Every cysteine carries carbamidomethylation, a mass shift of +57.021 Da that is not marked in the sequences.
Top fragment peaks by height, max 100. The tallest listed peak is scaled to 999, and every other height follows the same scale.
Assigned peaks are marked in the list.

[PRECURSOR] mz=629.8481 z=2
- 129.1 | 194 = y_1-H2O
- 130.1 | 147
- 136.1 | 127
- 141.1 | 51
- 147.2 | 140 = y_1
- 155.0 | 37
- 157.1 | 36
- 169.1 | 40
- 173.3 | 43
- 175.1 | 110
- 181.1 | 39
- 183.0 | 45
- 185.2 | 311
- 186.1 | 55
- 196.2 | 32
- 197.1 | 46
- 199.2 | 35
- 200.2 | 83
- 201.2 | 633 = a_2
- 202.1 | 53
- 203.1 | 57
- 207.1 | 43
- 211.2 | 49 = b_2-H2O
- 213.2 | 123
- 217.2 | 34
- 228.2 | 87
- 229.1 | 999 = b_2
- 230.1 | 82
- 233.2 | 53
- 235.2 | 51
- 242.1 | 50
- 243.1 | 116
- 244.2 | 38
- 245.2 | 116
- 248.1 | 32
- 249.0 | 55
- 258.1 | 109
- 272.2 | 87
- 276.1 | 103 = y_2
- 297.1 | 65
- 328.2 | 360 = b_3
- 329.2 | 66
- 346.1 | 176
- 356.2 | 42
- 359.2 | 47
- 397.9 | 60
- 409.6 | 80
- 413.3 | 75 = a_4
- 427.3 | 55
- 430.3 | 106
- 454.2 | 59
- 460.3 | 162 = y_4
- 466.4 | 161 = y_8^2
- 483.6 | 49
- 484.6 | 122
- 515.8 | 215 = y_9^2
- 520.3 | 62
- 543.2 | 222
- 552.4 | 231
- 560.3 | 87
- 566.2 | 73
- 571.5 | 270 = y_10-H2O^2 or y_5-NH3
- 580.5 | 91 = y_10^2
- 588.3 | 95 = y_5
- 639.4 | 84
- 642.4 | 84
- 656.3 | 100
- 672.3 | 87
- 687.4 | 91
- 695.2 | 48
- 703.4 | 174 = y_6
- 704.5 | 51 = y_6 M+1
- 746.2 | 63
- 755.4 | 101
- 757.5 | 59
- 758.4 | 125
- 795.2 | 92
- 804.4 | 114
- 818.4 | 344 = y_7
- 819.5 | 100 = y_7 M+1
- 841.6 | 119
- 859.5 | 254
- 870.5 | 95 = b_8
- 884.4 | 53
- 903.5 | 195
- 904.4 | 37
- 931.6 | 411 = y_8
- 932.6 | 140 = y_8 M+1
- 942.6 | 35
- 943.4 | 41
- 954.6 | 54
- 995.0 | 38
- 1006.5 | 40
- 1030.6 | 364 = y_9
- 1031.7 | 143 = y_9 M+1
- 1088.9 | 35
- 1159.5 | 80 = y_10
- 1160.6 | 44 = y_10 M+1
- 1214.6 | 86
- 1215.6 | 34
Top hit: VEVLDDKALEK (prob. 99%)
Calculated mass: 1257.6816 Da
Precursor error: +0.0 ppm
Share of listed intensity explained: 47%
Bonds covered: 10 of 10
Stretches of unproven order: none

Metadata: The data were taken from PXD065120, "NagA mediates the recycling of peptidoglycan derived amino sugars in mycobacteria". The sample was obtained from Mycolicibacterium smegmatis. Experimental condition: material: whole cells; medium: Middlebrook 7H9; time: mid-exponential phase (OD600 0.8); genotype: wild type. Proteins were subjected to digestion with trypsin. Instrument = Orbitrap Fusion. Fragments were measured at unit resolution, so match them within 0.5 m/z.